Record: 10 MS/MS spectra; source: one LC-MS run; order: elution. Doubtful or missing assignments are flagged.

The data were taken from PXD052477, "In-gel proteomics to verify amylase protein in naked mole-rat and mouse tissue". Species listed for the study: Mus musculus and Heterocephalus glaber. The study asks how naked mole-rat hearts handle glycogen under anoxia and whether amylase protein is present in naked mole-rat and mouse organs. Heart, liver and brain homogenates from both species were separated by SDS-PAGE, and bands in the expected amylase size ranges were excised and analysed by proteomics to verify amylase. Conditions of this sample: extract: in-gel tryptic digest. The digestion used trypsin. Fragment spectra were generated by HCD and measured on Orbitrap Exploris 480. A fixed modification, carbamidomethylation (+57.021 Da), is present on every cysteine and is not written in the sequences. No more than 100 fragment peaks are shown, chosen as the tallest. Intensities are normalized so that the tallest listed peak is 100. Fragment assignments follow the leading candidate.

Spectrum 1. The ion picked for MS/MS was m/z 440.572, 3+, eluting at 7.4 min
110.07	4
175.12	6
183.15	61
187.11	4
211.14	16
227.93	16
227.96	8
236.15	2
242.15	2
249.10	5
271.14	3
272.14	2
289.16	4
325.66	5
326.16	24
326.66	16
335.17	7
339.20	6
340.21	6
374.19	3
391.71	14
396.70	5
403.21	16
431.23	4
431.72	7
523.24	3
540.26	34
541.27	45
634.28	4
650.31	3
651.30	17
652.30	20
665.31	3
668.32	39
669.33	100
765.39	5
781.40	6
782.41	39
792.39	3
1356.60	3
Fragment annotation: none
Candidate peptides: no confident match

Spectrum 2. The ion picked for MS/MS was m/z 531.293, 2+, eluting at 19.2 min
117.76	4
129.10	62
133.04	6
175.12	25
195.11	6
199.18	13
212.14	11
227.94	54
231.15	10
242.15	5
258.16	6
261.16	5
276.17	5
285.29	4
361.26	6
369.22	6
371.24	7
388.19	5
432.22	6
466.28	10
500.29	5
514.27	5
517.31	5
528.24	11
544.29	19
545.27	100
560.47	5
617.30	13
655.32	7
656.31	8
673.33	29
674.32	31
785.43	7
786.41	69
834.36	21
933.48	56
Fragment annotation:
* 545.27 = y5
* 786.41 = y7
* 933.48 = y8
* 673.33 = y6
* 175.12 = y1
* 528.24 = y5-NH3
* 371.24 = b3-H2O
* 655.32 = y6-H2O
* 258.16 = b2-H2O
* 361.26 = a3
* 517.31 = b4
* 500.29 = b4-NH3
* 276.17 = b2
* 242.15 = internal-LQ
Candidate peptides:
* KFLQPGSQ[Deamidated]R: high

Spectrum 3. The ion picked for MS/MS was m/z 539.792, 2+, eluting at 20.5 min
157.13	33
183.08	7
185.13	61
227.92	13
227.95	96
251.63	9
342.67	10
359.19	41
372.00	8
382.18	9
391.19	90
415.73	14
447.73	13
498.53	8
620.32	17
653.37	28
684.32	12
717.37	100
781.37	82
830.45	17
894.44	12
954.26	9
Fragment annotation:
* 391.19 = y6++
* 781.37 = y6
* 185.13 = b2
* 157.13 = a2
* 447.73 = y7++
* 894.44 = y7
* 684.32 = y5
* 342.67 = y5++
* 382.18 = y6-H2O++
Candidate peptides:
* ALLPSMM[Dioxidation]KR: very low
* ALLPSM[Dioxidation]MKR: very low

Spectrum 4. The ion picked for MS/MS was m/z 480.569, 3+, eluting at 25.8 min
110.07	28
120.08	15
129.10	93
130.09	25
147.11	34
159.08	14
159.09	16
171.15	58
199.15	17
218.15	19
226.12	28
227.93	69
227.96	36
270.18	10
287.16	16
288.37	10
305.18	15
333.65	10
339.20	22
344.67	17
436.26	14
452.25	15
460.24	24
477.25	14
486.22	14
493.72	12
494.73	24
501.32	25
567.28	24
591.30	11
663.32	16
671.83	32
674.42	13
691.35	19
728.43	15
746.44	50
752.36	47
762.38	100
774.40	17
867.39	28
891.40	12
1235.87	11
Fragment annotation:
* 129.10 = y1-H2O
* 752.36 = y7
* 147.11 = y1
* 671.83 = y12++
* 867.39 = y8
* 110.07 = Imm-H
* 130.09 = y1-NH3
* 567.28 = y5
* 494.73 = b9++
* 339.20 = internal-PQL
* 218.15 = y2
* 344.67 = b6++
* 287.16 = b5++
* 452.25 = y4
* 305.18 = y3
* 120.08 = Imm-F
* 486.22 = b9-NH3++
* 436.26 = b4
* 493.72 = y9-H2O++
Candidate peptides:
* PPQLHN[Deamidated]GQDFSAK: very high

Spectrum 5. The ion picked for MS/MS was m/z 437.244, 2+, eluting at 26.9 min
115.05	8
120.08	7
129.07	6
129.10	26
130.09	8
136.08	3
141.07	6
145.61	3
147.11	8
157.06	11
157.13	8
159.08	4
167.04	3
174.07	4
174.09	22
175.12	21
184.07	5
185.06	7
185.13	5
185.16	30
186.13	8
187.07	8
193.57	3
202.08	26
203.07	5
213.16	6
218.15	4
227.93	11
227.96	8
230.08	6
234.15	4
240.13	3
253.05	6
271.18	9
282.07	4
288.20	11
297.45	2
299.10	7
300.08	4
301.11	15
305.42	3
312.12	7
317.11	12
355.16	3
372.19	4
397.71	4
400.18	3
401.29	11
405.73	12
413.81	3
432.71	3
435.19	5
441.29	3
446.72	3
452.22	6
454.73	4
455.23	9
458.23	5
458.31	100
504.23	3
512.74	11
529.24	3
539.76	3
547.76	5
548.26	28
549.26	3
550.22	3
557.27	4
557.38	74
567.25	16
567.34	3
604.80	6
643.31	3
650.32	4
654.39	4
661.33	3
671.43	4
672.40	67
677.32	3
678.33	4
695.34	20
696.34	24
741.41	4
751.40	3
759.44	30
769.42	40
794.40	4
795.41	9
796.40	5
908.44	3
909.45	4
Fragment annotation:
* 458.31 = y4
* 557.38 = y5
* 672.40 = y6
* 759.44 = y7
* 202.08 = b2
* 174.09 = a2
* 175.12 = y1
* 317.11 = b3
* 288.20 = y2
* 401.29 = y3
* 271.18 = y2-NH3
* 185.06 = b2-NH3
* 299.10 = b3-H2O
* 203.07 = internal-SN[Deamidated]
* 184.07 = b2-H2O
* 300.08 = b3-NH3
Candidate peptides:
* NSN[Deamidated]VGLIR: very high

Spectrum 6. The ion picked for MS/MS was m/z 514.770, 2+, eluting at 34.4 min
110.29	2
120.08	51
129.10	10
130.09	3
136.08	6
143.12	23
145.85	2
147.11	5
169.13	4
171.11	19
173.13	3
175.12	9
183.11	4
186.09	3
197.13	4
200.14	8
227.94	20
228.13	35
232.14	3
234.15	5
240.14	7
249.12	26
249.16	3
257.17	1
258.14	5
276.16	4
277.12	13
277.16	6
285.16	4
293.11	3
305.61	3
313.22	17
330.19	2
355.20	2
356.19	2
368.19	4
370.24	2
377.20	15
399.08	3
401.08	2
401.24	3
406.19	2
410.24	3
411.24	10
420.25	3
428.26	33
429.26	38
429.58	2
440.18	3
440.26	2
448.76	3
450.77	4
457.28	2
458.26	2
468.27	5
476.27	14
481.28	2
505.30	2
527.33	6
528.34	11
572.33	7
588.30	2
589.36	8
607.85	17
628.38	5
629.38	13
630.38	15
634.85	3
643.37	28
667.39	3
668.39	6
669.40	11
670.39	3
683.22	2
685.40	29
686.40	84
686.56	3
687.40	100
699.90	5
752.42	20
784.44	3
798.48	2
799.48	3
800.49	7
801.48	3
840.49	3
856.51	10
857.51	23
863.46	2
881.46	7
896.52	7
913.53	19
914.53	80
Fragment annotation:
* 120.08 = Imm-F
* 249.12 = a2
* 752.42 = y6
* 377.20 = y3
* 476.27 = y4
* 277.12 = b2
* 129.10 = y1-H2O
* 589.36 = y5
* 881.46 = y7
* 572.33 = y5-NH3
* 136.08 = Imm-Y
* 258.14 = y2-H2O
* 147.11 = y1
* 276.16 = y2
* 130.09 = y1-NH3
* 440.18 = b3
* 863.46 = y7-H2O
* 458.26 = y4-H2O
Candidate peptides:
* FEYIVTEK: very high

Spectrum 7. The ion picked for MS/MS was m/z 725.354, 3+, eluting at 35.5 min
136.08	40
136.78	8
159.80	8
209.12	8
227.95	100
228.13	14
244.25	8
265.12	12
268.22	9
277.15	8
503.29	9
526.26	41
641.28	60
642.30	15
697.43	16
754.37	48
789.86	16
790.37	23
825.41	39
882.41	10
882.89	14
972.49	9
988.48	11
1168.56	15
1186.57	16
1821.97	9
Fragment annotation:
* 641.28 = y5
* 754.37 = y6
* 526.26 = y4
* 136.08 = Imm-Y
* 825.41 = y7
* 1186.57 = b10
* 1168.56 = b10-H2O
* 228.13 = b2
* 265.12 = internal-TY
* 988.48 = y8
Candidate peptides:
* LNITRDEQDTYAIN[Deamidated]SYTR: high

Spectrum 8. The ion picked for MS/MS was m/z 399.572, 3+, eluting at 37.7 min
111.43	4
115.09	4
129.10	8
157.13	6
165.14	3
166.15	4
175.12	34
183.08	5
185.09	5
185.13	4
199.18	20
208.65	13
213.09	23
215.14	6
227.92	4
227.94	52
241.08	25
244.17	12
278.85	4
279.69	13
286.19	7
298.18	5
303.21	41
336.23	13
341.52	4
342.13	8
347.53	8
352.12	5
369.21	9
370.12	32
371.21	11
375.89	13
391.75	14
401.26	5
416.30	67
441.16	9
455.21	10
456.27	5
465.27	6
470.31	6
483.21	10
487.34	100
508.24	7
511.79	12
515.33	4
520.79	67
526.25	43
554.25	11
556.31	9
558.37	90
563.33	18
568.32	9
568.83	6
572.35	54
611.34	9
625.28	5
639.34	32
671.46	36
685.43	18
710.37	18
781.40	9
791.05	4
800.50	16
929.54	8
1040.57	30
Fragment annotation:
* 487.34 = y4
* 558.37 = y5
* 416.30 = y3
* 526.25 = b5
* 303.21 = y2
* 671.46 = y6
* 175.12 = y1
* 639.34 = b6
* 213.09 = internal-T[Dehydrated]E
* 710.37 = b7
* 563.33 = y10++
* 800.50 = y7
* 391.75 = y7-H2O++
* 336.23 = y6++
* 375.89 = y10+++
* 208.65 = y3++
* 279.69 = y5++
* 244.17 = y4++
* 455.21 = internal-LT[Dehydrated]EE
* 611.34 = a6
* 929.54 = y8
* 342.13 = internal-T[Dehydrated]EE
* 286.19 = y2-NH3
* 508.24 = b5-H2O
* 157.13 = a2
* 470.31 = y4-NH3
* 465.27 = y8++
* 456.27 = y8-H2O++
* 185.09 = internal-T[Dehydrated]E-CO
* 185.13 = b2
Candidate peptides:
* ALT[Dehydrated]EELAALKR: high

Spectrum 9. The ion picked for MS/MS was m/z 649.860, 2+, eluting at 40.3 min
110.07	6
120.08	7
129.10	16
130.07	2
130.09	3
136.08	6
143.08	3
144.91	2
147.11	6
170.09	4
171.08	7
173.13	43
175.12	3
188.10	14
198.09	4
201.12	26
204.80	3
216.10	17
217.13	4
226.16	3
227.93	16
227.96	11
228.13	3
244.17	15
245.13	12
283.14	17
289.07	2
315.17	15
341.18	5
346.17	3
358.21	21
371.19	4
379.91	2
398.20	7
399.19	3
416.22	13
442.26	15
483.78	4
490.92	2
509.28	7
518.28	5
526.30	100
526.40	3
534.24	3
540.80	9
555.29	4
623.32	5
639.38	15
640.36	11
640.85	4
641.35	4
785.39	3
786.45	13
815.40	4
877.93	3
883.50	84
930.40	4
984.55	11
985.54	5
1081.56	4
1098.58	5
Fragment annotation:
* 526.30 = y5
* 883.50 = y8
* 173.13 = a2
* 201.12 = b2
* 358.21 = y3
* 216.10 = internal-NT
* 283.14 = internal-PAN
* 129.10 = y1-H2O
* 442.26 = y8++
* 315.17 = b3
* 639.38 = y6
* 244.17 = y2
* 188.10 = internal-NT-CO
* 416.22 = b4
* 786.45 = y7
* 245.13 = internal-PF
* 984.55 = y9
* 540.80 = y10-H2O++
* 398.20 = b4-H2O
* 509.28 = y5-NH3
* 120.08 = Imm-F
* 147.11 = y1
* 341.18 = y3-NH3
* 641.35 = p-NH3++
* 483.78 = y9-H2O++
* 1081.56 = y10-NH3
* 198.09 = internal-NT-H2O
* 217.13 = internal-PF-CO
* 640.85 = p-H2O++
* 130.09 = y1-NH3
* 228.13 = internal-LN
* 346.17 = internal-TPF
* 399.19 = b4-NH3
* 226.16 = y2-H2O
Candidate peptides:
* SLNTPFIPANPK: very high

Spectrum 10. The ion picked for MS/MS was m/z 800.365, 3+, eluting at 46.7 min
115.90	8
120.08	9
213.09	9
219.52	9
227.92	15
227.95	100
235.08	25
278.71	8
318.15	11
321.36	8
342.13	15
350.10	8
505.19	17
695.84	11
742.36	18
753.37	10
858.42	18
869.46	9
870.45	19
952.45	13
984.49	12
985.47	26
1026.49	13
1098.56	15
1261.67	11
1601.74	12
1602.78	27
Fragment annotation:
* 985.47 = y8
* 235.08 = b2
* 870.45 = y7
* 742.36 = y6
* 858.42 = y14++
* 505.19 = internal-PDEY
* 1098.56 = y9
* 342.13 = internal-PDE
* 952.45 = y16++
* 695.84 = y11++
* 120.08 = Imm-F
Candidate peptides:
* M[Oxidation]SNFSTIPDEYLDKGFSFQ[Deamidated]R: moderate